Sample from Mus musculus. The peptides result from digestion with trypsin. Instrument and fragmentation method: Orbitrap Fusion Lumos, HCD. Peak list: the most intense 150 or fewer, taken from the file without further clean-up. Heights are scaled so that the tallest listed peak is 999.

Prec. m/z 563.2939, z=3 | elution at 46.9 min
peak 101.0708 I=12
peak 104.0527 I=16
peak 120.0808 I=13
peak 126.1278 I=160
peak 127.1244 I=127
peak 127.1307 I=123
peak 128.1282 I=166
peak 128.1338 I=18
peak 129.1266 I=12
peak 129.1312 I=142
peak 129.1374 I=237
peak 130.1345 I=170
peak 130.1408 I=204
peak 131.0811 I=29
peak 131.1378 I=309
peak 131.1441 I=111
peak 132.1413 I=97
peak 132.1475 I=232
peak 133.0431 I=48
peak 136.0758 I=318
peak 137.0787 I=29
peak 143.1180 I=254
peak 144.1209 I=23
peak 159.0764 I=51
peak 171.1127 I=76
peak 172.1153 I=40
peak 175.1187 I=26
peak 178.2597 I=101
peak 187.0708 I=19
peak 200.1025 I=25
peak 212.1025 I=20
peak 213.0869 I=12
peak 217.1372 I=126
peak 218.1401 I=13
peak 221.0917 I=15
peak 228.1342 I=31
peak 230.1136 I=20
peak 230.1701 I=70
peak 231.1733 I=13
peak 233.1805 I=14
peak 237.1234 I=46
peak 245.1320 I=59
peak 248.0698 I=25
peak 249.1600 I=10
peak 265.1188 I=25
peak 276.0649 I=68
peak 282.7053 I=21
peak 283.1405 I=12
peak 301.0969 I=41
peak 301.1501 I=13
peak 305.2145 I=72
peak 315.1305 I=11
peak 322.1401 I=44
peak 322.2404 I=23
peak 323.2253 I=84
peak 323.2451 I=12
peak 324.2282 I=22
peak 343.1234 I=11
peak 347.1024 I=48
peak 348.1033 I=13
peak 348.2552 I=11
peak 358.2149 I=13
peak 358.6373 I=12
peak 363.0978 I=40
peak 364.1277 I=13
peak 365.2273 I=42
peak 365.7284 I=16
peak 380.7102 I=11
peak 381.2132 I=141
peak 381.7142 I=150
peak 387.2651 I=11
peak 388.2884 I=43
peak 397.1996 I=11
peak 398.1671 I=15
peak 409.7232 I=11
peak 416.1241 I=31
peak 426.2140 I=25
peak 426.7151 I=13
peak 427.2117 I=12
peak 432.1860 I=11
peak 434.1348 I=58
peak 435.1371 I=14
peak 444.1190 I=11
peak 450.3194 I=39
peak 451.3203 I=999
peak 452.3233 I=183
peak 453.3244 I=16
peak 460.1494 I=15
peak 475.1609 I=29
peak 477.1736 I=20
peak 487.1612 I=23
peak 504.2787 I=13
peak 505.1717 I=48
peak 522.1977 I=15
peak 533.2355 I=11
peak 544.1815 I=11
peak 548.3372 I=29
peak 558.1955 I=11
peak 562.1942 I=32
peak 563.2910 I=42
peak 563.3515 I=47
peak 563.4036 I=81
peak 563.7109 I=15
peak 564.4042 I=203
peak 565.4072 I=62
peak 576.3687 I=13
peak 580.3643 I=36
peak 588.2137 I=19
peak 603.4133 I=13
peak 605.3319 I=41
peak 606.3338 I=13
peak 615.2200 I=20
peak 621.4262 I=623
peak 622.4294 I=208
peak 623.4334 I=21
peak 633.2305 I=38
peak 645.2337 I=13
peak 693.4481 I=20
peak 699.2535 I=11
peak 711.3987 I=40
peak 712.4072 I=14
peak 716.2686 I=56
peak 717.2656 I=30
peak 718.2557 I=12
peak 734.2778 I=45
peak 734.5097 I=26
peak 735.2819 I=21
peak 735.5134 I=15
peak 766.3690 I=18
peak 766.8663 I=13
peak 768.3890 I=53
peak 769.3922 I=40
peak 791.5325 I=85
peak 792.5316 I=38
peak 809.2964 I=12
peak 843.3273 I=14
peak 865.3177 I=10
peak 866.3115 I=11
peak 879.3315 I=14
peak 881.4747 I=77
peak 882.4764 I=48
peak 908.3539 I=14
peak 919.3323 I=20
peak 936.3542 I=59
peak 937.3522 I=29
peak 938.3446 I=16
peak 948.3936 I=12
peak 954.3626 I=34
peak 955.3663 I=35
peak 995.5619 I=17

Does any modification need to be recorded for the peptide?
Yes. Modification entry: carbamidomethylation on C3 and a TMTpro tag on K13.

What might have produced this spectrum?
ASC[+57.0215]DAQTYGIGLK[+304.2071]
Estimated probability: 99%

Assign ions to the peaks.
451.3203 [y1] | 621.4262 [y3] | 136.0758 [Imm-Y] | 131.1378 [reporter] | 143.1180 [int GI-CO] | 129.1374 [reporter] | 132.1475 [reporter] | 622.4294 [y3 iso1] | 130.1408 [reporter] | 452.3233 [y1 iso1] | 130.1345 [reporter] | 128.1282 [reporter] | 126.1278 [reporter] | 129.1312 [reporter] | 127.1244 [reporter] | 127.1307 [reporter] | 131.1441 [reporter] | 132.1413 [reporter] | 791.5325 [y5] | 171.1127 [int GI] | 305.2145 [cleaved tag] | 276.0649 [int C[+57.0215]D] | 936.3542 [b9-H2O] | 434.1348 [b4] | 716.2686 [b7-H2O] | 159.0764 [b2] | 347.1024 [int C[+57.0215]DA] | 133.0431 [Imm-C(cam)] | 505.1717 [b5] | 237.1234 [int TY-CO] | 734.2778 [b7] | 322.1401 [int TYG] | 563.2910 [prec+++] | 301.0969 [b3-H2O] | 363.0978 [int SC[+57.0215]D] | 792.5316 [y5 iso1] | 633.2305 [b6] | 955.3663 [b9 iso1] | 954.3626 [b9] | 416.1241 [b4-H2O] | 228.1342 [int GIG] | 717.2656 [b7-H2O iso1] | 137.0787 [Imm-Y iso1] | 475.1609 [int C[+57.0215]DAQ] | 937.3522 [b9-H2O iso1] | 734.5097 [y4] | 200.1025 [int AQ] | 248.0698 [int SC[+57.0215]] | 265.1188 [int TY] | 487.1612 [b5-H2O] | 144.1209 [int GI-CO iso1] | 282.7053 [y2++] | 623.4334 [y3 iso2] | 735.2819 [b7 iso1] | 212.1025 [int QT-H2O] | 477.1736 [a5] | 615.2200 [b6-H2O] | 230.1136 [int QT] | 187.0708 [int DA] | 128.1338 [reporter] | 453.3244 [y1 iso2] | 221.0917 [int YG] | 735.5134 [y4 iso1] | 879.3315 [b8-H2O] | 435.1371 [b4 iso1] | 603.4133 [y3-H2O] | 348.1033 [int C[+57.0215]DA iso1] | 301.1501 [int AQT] | 283.1405 [int AQT-H2O] | 129.1266 [reporter] | 101.0708 [Imm-Q] | 315.1305 [int DAQ]